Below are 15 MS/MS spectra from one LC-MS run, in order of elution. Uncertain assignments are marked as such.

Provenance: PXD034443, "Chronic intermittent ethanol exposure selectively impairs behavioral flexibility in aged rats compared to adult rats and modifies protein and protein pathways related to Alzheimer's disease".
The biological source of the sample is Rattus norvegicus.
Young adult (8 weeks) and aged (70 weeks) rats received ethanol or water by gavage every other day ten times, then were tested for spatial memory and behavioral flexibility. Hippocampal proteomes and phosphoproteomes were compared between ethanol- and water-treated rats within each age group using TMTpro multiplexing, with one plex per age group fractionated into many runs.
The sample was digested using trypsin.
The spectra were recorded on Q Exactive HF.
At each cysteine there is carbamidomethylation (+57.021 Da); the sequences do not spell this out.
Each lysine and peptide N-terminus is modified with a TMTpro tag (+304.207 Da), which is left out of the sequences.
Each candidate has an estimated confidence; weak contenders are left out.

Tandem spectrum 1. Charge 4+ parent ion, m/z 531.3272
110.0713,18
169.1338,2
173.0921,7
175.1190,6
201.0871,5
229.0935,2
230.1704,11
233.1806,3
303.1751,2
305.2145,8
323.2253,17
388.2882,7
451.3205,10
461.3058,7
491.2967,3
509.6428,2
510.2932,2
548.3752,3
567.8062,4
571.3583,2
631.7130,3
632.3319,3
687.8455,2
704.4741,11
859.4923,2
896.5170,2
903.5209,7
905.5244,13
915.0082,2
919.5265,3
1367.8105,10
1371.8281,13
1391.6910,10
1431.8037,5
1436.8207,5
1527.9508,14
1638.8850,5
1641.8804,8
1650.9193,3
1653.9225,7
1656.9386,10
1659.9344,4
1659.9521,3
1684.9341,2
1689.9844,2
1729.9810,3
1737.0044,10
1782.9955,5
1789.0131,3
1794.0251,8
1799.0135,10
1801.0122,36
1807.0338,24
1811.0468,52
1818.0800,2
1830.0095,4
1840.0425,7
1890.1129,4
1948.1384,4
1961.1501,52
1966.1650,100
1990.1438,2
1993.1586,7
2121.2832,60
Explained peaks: -
Possible peptides: unknown
Precursor neutral mass: 2121.280 Da

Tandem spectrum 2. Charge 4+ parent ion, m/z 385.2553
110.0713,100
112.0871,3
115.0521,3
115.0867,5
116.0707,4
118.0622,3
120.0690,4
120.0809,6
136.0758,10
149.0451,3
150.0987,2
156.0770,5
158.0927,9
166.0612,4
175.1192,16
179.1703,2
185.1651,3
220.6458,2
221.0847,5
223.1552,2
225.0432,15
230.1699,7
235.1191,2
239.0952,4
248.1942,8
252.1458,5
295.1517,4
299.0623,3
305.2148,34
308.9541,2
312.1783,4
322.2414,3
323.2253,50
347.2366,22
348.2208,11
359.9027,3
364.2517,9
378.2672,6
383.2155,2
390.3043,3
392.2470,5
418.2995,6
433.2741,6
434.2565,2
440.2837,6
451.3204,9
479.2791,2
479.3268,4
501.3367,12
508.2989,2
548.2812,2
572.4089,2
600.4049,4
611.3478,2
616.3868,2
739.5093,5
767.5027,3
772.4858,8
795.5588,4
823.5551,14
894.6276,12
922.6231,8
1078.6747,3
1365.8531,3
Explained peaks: -
Possible peptides: not identified
Precursor neutral mass: 1536.992 Da

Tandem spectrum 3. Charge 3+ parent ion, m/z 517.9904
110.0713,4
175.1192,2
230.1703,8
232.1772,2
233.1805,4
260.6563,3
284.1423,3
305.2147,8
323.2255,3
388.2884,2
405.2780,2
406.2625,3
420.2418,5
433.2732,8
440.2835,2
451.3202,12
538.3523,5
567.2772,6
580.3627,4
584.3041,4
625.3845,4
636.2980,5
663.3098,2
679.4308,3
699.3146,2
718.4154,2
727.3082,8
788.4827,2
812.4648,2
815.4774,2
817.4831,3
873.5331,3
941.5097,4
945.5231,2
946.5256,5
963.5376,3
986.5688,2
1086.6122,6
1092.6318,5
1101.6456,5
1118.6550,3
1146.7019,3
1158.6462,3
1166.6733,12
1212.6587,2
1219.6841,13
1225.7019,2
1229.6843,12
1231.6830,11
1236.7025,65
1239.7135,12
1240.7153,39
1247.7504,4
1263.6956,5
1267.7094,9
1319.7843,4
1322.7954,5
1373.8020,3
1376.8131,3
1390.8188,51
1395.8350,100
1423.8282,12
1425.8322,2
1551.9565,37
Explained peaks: -
Possible peptides: unknown
Precursor neutral mass: 1550.949 Da

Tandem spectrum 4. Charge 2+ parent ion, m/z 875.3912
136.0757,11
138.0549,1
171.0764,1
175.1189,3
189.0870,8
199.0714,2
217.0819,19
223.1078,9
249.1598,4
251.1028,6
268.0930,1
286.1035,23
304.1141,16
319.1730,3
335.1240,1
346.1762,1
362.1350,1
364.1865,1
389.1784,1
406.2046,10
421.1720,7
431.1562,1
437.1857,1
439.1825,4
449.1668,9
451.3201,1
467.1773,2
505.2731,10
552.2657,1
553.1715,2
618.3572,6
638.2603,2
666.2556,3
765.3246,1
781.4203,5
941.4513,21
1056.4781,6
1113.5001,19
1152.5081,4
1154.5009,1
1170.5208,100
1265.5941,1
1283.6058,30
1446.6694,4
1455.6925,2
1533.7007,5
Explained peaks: -
Possible peptides: none found
Precursor neutral mass: 1748.768 Da

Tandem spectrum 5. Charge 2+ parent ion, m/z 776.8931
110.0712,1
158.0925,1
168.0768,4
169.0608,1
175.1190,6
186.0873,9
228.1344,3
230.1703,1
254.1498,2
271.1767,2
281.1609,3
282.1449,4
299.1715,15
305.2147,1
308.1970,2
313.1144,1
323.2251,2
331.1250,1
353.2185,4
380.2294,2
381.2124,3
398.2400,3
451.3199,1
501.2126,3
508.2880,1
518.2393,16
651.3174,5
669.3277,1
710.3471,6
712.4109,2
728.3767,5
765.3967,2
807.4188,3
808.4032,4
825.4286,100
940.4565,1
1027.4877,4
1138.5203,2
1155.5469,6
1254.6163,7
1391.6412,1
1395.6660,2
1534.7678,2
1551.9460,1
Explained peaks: -
Possible peptides: unassigned
Precursor neutral mass: 1551.772 Da

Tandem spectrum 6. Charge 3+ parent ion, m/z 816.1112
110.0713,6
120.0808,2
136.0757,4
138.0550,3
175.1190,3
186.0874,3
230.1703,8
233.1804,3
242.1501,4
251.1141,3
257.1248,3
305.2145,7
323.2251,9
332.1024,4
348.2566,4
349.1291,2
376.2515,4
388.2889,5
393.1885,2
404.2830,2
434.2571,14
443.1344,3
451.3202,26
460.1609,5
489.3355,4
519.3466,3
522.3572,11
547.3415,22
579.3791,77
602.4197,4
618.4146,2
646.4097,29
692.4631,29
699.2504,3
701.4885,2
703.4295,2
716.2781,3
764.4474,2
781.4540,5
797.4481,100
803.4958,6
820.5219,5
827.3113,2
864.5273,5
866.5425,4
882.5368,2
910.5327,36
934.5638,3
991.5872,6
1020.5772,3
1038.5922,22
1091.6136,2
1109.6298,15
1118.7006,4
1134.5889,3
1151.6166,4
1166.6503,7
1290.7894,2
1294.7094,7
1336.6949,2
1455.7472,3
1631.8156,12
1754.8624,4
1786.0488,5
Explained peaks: -
Possible peptides: unknown
Precursor neutral mass: 2445.312 Da

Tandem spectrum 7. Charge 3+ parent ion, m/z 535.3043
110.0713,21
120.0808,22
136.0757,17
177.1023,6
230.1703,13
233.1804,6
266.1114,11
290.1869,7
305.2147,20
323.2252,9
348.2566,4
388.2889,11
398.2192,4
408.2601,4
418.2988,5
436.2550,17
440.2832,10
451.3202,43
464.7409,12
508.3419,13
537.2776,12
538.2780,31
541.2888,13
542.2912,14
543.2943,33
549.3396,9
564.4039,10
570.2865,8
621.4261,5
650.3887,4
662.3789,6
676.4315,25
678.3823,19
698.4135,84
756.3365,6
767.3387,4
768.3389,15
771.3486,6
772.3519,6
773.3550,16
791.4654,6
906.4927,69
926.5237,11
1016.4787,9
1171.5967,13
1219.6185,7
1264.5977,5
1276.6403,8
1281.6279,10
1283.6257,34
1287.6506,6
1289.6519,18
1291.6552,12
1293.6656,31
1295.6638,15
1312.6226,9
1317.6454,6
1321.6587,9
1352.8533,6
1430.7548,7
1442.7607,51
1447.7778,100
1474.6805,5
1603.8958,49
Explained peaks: -
Possible peptides: not identified
Precursor neutral mass: 1602.891 Da

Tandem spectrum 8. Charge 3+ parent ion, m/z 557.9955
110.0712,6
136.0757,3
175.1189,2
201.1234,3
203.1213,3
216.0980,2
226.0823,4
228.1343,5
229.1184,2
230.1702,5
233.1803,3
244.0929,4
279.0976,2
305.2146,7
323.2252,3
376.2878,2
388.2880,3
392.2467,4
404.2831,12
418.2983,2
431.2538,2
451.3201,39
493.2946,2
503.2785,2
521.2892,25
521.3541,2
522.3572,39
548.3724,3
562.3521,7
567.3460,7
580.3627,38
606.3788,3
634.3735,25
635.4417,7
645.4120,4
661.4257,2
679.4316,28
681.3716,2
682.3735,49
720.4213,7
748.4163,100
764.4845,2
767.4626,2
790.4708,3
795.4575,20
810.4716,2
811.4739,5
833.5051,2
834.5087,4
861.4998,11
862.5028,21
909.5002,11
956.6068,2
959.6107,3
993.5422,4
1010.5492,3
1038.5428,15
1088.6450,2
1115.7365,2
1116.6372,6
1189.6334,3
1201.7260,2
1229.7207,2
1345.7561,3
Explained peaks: -
Possible peptides: none found
Precursor neutral mass: 1670.965 Da

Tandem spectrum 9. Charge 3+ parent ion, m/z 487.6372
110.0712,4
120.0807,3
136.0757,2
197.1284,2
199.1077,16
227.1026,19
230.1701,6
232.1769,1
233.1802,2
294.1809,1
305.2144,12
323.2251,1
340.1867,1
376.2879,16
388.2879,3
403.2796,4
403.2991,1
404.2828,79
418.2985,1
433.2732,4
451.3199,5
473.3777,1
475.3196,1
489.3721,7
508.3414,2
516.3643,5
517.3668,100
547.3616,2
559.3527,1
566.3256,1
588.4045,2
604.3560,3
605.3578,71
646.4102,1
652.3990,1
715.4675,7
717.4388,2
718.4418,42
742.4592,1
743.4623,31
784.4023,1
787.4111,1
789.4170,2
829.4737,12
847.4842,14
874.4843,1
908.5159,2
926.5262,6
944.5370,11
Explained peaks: -
Possible peptides: unassigned
Precursor neutral mass: 1459.890 Da

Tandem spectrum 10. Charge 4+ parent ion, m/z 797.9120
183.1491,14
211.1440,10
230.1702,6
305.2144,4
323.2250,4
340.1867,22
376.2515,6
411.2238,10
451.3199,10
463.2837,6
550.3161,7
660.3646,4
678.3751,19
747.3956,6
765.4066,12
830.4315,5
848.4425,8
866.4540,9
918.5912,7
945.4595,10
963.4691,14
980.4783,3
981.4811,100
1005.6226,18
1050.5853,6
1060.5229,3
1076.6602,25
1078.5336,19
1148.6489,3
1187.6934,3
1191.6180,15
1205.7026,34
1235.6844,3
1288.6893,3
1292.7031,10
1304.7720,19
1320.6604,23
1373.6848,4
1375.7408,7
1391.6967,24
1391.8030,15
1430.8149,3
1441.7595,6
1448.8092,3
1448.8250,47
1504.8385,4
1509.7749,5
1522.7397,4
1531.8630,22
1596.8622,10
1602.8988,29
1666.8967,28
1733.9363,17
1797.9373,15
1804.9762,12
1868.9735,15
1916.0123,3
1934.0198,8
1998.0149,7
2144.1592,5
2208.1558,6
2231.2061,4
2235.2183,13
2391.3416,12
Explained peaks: -
Possible peptides: unidentified
Precursor neutral mass: 3187.619 Da

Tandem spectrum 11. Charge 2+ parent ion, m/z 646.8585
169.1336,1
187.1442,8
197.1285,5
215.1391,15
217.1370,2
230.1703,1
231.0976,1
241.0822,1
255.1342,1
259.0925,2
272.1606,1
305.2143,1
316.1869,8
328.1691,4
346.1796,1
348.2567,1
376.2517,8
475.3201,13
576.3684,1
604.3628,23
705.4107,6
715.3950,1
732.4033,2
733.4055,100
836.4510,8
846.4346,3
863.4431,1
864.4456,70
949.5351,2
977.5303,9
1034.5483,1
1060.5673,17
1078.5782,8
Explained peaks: -
Possible peptides: no confident match
Precursor neutral mass: 1291.702 Da

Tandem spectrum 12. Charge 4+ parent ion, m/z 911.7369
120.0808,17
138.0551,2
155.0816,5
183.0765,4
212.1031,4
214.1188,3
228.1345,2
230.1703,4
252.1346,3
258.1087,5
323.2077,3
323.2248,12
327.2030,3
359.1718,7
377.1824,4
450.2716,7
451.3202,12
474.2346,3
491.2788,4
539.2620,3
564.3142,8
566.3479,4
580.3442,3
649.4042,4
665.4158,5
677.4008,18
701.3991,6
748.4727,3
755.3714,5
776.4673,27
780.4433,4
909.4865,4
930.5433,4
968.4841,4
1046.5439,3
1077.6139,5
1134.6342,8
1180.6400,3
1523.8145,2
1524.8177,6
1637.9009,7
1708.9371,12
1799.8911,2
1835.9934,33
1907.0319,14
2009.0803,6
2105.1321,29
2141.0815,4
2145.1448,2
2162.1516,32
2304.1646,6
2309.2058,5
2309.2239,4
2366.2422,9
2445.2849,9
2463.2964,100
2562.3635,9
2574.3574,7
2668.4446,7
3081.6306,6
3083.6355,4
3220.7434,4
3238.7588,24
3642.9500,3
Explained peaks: -
Possible peptides: none found
Precursor neutral mass: 3642.918 Da

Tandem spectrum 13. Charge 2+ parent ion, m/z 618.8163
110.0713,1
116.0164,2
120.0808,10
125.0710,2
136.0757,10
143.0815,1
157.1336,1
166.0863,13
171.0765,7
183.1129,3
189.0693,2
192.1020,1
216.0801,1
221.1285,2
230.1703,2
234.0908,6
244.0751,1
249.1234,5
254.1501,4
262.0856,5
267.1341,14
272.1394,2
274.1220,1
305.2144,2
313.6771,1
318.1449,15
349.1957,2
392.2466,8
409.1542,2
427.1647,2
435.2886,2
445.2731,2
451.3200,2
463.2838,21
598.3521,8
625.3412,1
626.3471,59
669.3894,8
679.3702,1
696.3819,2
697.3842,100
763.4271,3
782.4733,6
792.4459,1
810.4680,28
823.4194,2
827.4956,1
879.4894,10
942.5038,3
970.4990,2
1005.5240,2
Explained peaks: -
Possible peptides: no confident match
Precursor neutral mass: 1235.618 Da

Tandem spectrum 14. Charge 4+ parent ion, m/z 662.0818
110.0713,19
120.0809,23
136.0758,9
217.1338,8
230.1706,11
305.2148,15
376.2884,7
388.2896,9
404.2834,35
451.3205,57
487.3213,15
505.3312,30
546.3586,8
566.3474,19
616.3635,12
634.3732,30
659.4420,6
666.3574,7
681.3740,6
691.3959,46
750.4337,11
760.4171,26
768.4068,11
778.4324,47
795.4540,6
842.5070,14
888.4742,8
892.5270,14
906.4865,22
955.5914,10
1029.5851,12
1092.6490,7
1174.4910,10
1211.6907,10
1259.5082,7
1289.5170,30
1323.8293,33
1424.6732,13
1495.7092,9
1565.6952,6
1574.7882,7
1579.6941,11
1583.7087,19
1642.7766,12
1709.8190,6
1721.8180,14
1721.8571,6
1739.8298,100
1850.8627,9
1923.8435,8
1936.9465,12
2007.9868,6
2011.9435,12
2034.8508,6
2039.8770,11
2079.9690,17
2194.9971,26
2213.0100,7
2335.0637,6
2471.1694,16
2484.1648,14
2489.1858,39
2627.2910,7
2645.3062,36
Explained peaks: -
Possible peptides: no confident match
Precursor neutral mass: 2644.298 Da

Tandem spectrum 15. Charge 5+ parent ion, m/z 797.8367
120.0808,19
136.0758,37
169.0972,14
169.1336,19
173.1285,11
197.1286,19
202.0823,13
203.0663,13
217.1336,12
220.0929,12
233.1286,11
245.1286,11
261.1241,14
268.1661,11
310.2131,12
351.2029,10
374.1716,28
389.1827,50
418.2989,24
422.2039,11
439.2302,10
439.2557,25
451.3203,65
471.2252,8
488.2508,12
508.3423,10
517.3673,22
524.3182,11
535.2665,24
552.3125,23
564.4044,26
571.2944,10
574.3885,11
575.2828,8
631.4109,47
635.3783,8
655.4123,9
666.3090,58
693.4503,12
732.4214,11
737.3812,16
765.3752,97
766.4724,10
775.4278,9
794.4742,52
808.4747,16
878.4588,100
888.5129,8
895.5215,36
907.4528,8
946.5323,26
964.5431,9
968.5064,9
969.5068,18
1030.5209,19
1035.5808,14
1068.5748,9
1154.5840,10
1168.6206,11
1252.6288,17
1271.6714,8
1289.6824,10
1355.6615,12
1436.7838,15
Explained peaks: y1+ (451.3203), y2+ (564.4044), y3+ (693.4503), y4+ (808.4747), y5+ (968.5064), y7+ (1168.6206), b2+ (535.2665), b3+ (666.3090), b4+ (765.3752), b5+ (878.4588), a4+ (737.3812), int. IPG (268.1661), int. VLP (310.2131), int. PFE (374.1716), int. PGIGN (439.2302), int. PVLE (439.2557), int. PFEP (471.2252), int. PGIGNL (552.3125), int. PVPVLE (635.3783), imm F (120.0808)
Possible peptides:
1. DDMVLPFEPVPVLEIPGIGNLPAVTVCDELK [high, 90%]
Mass error: -0.4 ppm | Share of listed intensity explained: 44% | Cleavages seen: 10 of 30 | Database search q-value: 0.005 | Protein's organism: Rattus norvegicus | Precursor neutral mass: 3984.147 Da | Order not shown by the fragments: D1-D2, P6-V24, T25-V26